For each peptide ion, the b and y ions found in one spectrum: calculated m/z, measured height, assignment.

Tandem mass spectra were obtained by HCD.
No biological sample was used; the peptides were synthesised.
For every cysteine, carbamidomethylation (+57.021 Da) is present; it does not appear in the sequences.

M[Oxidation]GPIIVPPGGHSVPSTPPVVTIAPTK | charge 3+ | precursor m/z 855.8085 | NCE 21
205.064,"0.03" "b2"
345.213,"0.02" "y3"
415.201,"0.11" "b4"
511.816,"0.04" "y10++"
528.285,"0.32" "b5"
580.300,"0.02" "b12++"
627.353,"0.37" "b6"
629.834,"0.19" "b13++"
654.382,"0.07" "y13++"
772.401,"0.03" "b16++"
844.473,"0.05" "y17++"
921.510,"0.02" "y19++"
970.036,"1.00" "y20++"
1019.570,"0.51" "y21++"
1022.624,"0.06" "y10"
1076.112,"0.18" "y22++"
1181.181,"0.03" "y24++"
1209.691,"0.03" "y25++"
1210.704,"0.04" "y12"
1258.661,"0.03" "b13"
1307.757,"0.24" "y13"
1406.825,"0.02" "y14"

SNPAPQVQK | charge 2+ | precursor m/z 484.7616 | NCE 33
147.113,"0.06" "y1"
202.082,"0.28" "b2"
275.171,"0.05" "y2"
299.135,"0.04" "b3"
300.179,"0.16" "y5++"
370.172,"0.02" "b4"
374.240,"0.11" "y3"
384.224,"0.28" "y7++"
502.298,"0.03" "y4"
599.351,"1.00" "y5"
670.388,"0.17" "y6"
767.441,"0.45" "y7"

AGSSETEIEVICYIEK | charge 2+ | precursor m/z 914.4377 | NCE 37
129.066,"0.44" "b2"
147.113,"0.34" "y1"
216.098,"0.32" "b3"
276.155,"0.54" "y2"
303.130,"0.06" "b4"
389.239,"0.56" "y3"
432.173,"0.06" "b5"
552.303,"0.78" "y4"
662.263,"0.09" "b7"
712.333,"1.00" "y5"
825.417,"0.69" "y6"
924.486,"0.44" "y7"
1053.529,"0.70" "y8"
1166.613,"0.36" "y9"
1295.655,"0.16" "y10"
1396.703,"0.19" "y11"

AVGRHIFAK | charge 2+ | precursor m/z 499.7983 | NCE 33
147.113,"1.00" "y1"
171.113,"0.21" "b2"
218.150,"0.60" "y2"
261.151,"0.09" "b5++"
317.693,"0.36" "b6++"
365.218,"0.30" "y3"
384.235,"0.28" "b4"
391.227,"0.42" "b7++"
426.746,"0.20" "b8++"
464.280,"0.12" "y8++"
521.294,"0.63" "b5"
634.378,"0.52" "b6"
781.447,"0.55" "b7"
828.484,"0.43" "y7"
852.484,"0.54" "b8"

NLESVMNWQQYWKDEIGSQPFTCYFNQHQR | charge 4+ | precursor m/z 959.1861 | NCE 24
175.119,"0.09" "y1"
228.134,"1.00" "b2"
303.178,"0.09" "y2"
357.177,"0.52" "b3"
440.236,"0.09" "y3"
444.209,"0.19" "b4"
543.277,"0.11" "b5"
568.295,"0.05" "y4"
576.754,"0.03" "y8++"
627.278,"0.05" "y9++"
674.318,"0.05" "b6"
682.338,"0.09" "y5"
749.338,"0.61" "y11++"
752.348,"0.19" "y18+++"
788.361,"0.03" "b7"
813.368,"0.08" "y12++"
814.375,"0.08" "y19+++"
829.406,"0.11" "y6"
856.884,"0.11" "y13++"
868.729,"0.09" "y20+++"
885.394,"0.52" "y14++"
911.415,"0.11" "y21+++"
941.936,"0.25" "y15++"
954.101,"0.22" "y22+++"
974.440,"0.03" "b8"
976.436,"0.09" "b15++"
992.470,"0.08" "y7"
1006.458,"0.06" "y16++"
1016.128,"0.16" "y23+++"
1032.978,"0.03" "b16++"
1054.142,"0.30" "y24+++"
1063.971,"0.11" "y17++"
1097.822,"0.66" "y25+++"
1102.499,"0.05" "b9"
1105.005,"0.03" "b18++"
1128.019,"0.06" "y18++"
1130.845,"0.16" "y26+++"
1152.500,"0.09" "y8"
1159.856,"0.56" "y27+++"
1202.870,"0.59" "y28+++"
1221.058,"0.05" "y19++"
1253.548,"0.06" "y9"
1430.648,"0.03" "y22++"
1497.669,"0.17" "y11"
1580.710,"0.03" "y24++"

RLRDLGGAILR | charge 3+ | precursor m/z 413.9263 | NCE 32
175.119,"1.00" "y1"
213.650,"0.12" "b3++"
270.192,"0.08" "b2"
271.164,"0.41" "b4++"
288.203,"0.27" "y2"
384.727,"0.05" "b7++"
401.287,"0.23" "y3"
420.246,"0.46" "b8++"
472.324,"0.09" "y4"
476.788,"0.41" "b9++"
529.346,"0.23" "y5"
533.330,"0.13" "b10++"
542.335,"0.23" "y10++"
586.367,"0.48" "y6"
699.451,"0.31" "y7"

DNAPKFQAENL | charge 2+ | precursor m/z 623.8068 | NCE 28
132.102,"0.09" "y1"
230.077,"1.00" "b2"
246.145,"0.42" "y2"
301.114,"0.35" "b3"
375.187,"0.03" "y3"
398.167,"0.02" "b4"
401.198,"0.04" "b7++"
436.717,"0.04" "b8++"
446.225,"0.02" "y4"
473.753,"0.04" "y8++"
501.238,"0.02" "b9++"
509.272,"0.02" "y9++"
526.262,"0.02" "b5"
558.259,"0.02" "b10++"
574.283,"0.01" "y5"
673.330,"0.08" "b6"
721.352,"0.02" "y6"
801.389,"0.14" "b7"
849.446,"0.02" "y7"
872.426,"0.13" "b8"
946.499,"0.34" "y8"
1001.469,"0.22" "b9"
1017.536,"0.06" "y9"
1115.512,"0.07" "b10"

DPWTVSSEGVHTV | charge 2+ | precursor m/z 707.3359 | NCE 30
110.071,"0.22" "imm H"
118.086,"0.03" "y1"
213.087,"0.59" "b2"
219.134,"0.09" "y2"
356.193,"0.75" "y3"
399.166,"0.61" "b3"
455.261,"0.05" "y4"
500.214,"0.49" "b4"
512.283,"0.25" "y5"
598.273,"0.07" "b11++"
599.282,"0.09" "b5"
601.296,"0.05" "y11++"
641.325,"0.15" "y6"
649.822,"0.09" "y12++"
686.314,"0.05" "b6"
728.357,"0.26" "y7"
815.389,"1.00" "y8"
914.458,"0.66" "y9"
959.411,"0.02" "b9"
1015.505,"0.70" "y10"
1201.585,"0.18" "y11"

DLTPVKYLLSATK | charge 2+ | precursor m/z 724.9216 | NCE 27
147.113,"0.08" "y1"
229.118,"0.33" "b2"
248.160,"0.12" "y2"
319.198,"0.04" "y3"
330.166,"0.19" "b3"
406.230,"0.08" "y4"
462.282,"0.03" "y8++"
511.816,"0.01" "y9++"
519.314,"0.04" "y5"
526.287,"0.01" "b5"
560.342,"1.00" "y10++"
610.866,"0.41" "y11++"
632.398,"0.04" "y6"
651.869,"0.01" "b12++"
667.408,"0.14" "y12++"
795.461,"0.12" "y7"
817.445,"0.02" "b7"
923.556,"0.11" "y8"
930.529,"0.02" "b8"
1022.624,"0.03" "y9"
1043.614,"0.03" "b9"
1119.677,"0.38" "y10"
1130.646,"0.01" "b10"
1201.683,"0.02" "b11"
1220.725,"0.03" "y11"
1302.730,"0.02" "b12"

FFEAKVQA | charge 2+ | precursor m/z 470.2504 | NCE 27
218.114,"0.05" "y2"
295.144,"0.33" "b2"
317.182,"0.06" "y3"
396.716,"0.08" "y7++"
424.187,"0.05" "b3"
425.727,"0.01" "b7++"
445.277,"0.14" "y4"
495.224,"0.04" "b4"
516.314,"0.38" "y5"
645.357,"1.00" "y6"
722.387,"0.03" "b6"
792.425,"0.31" "y7"
850.446,"0.01" "b7"